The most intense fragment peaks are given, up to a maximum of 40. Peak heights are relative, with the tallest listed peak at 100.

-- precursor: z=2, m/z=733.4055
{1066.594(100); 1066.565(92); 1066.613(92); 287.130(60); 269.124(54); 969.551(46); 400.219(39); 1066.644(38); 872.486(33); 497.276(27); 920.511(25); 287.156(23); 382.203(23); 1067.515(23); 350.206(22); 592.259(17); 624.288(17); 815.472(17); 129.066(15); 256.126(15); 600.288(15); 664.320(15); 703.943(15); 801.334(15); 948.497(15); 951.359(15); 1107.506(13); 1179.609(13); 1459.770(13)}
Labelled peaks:
ion	m/z
y7	815.472
y8 +G	872.486
y9 +P	969.551
y10 +P	1066.594
b3 +GTQ	287.130
b4 +L	400.219
b5 +P	497.276
b3-H2O	269.124
b4-H2O	382.203
int(GPT)	256.126
Possible peptides:
1) GTQLPPGPTPPYLK (90%)
Mods: none; Theoretical neutral mass: 1464.7977 Da; Backbone bonds with an ion: 5 of 13; Protein match: Neutral ceramidase (T265_13542, A0A074ZS28); Residues whose order the peaks leave open: G1-Q3, P8-K14

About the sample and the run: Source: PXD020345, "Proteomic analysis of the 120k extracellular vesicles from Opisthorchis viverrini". Biological source: Opisthorchis viverrini. Sample conditions: material: 120k extracellular vesicles from adult worm excretory/secretory products; medium: RPMI 1640 with 1% glucose; extract: intravesicular cargo proteins (sonication release); fraction: gel slice 4. The digestion used trypsin. These spectra were measured on TripleTOF 6600.